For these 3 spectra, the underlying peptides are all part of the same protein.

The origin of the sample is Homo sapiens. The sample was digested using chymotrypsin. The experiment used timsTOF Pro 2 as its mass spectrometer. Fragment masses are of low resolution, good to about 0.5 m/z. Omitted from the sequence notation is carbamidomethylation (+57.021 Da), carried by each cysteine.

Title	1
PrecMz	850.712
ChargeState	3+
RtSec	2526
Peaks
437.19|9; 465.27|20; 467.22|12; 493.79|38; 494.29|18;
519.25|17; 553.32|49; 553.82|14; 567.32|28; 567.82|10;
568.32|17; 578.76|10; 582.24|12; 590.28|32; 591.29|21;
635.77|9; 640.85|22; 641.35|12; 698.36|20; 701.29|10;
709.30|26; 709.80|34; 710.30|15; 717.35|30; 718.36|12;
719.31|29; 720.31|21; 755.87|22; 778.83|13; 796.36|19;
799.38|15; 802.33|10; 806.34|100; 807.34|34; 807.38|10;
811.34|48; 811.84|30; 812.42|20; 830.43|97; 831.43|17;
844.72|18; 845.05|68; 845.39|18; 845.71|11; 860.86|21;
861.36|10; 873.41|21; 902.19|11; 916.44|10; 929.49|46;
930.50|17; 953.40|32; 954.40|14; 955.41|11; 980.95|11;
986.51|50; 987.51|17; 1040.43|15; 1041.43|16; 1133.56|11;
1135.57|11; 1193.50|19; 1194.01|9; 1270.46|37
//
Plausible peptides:
1. ISDKDASIVGFFDDSFSEAHSEF: firm, 99%
Labelled peaks: 519.25 [y_4], 590.28 [y_5], 719.31 [y_6], 806.34 [y_7], 953.40 [y_8], 1040.43 [y_9], 1270.46 [y_11], 635.77 [y_11++], 709.30 [y_12++], 811.34 [y_14++], 860.86 [y_15++], 717.35 [b_7], 830.43 [b_8], 929.49 [b_9], 465.27 [b_9++], 986.51 [b_10], 493.79 [b_10++], 1133.56 [b_11], 567.32 [b_11++], 640.85 [b_12++], 698.36 [b_13++], 755.87 [b_14++], 799.38 [b_15++], 916.44 [b_17++], 980.95 [b_18++], 1193.50 [b_22++], 701.29 [y_6-H2O], 845.05 [precursor-H2O+++], 718.36 [b_7 isotope], 807.34 [y_7 isotope], 831.43 [b_8 isotope], 930.50 [b_9 isotope], 954.40 [y_8 isotope], 987.51 [b_10 isotope]

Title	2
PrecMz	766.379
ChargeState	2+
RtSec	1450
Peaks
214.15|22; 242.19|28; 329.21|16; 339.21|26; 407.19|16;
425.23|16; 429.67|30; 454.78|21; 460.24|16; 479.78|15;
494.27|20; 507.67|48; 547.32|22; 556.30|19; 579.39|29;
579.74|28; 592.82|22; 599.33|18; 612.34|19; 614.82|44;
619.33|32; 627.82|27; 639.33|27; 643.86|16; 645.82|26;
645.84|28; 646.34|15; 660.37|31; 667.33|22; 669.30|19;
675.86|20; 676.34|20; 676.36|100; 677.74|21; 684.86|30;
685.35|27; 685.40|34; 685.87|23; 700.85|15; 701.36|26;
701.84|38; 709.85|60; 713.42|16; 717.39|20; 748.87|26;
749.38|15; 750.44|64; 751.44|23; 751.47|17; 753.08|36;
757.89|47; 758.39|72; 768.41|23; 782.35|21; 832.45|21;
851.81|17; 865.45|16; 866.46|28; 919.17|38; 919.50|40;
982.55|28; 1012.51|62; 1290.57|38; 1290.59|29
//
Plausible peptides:
1. LQDYFDGNLKRY: firm, 99%
Labelled peaks: 579.39 [y_4], 750.44 [y_6], 865.45 [y_7], 1012.51 [y_8], 1290.57 [y_10], 645.84 [y_10++], 709.85 [y_11++], 242.19 [b_2], 667.33 [b_5], 782.35 [b_6], 675.86 [b_11++], 676.34 [y_5-NH3], 339.21 [b_3-H2O], 214.15 [a_2], 329.21 [a_3], 639.33 [a_5], 751.44 [y_6 isotope]

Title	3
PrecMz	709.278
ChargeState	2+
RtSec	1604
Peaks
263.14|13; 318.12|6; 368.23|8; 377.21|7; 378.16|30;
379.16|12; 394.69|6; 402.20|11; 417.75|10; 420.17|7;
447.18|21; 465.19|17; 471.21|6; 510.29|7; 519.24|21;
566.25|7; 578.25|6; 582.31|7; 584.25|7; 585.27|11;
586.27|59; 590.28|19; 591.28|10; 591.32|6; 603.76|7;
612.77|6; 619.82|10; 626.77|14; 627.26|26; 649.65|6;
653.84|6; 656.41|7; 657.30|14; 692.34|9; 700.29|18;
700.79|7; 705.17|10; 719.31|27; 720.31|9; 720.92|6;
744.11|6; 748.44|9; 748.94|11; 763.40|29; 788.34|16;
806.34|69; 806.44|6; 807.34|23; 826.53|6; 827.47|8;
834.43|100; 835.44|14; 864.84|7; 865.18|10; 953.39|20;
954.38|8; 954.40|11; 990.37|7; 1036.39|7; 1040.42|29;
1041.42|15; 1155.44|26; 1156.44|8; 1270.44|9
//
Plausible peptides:
1. FDDSFSEAHSEF: firm, 99%
Labelled peaks: 519.24 [y_4], 590.28 [y_5], 719.31 [y_6], 806.34 [y_7], 953.39 [y_8], 1040.42 [y_9], 1155.44 [y_10], 578.25 [y_10++], 1270.44 [y_11], 263.14 [b_2], 378.16 [b_3], 465.19 [b_4], 1036.39 [b_9], 788.34 [y_7-H2O], 394.69 [y_7-H2O++], 447.18 [b_4-H2O], 584.25 [a_5], 626.77 [b_11++ or y_11-H2O++], 700.29 [precursor-H2O++], 720.31 [y_6 isotope], 954.38 [y_8 isotope], 1041.42 [y_9 isotope], 1156.44 [y_10 isotope]

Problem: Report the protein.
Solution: Protein disulfide-isomerase A3 (PDIA3, P30101).

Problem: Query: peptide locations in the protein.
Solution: ISDKDASIVGFFDDSFSEAHSEF (149-171), FDDSFSEAHSEF (160-171), LQDYFDGNLKRY (353-364).

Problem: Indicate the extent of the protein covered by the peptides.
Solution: 35 of its 505 residues (7%).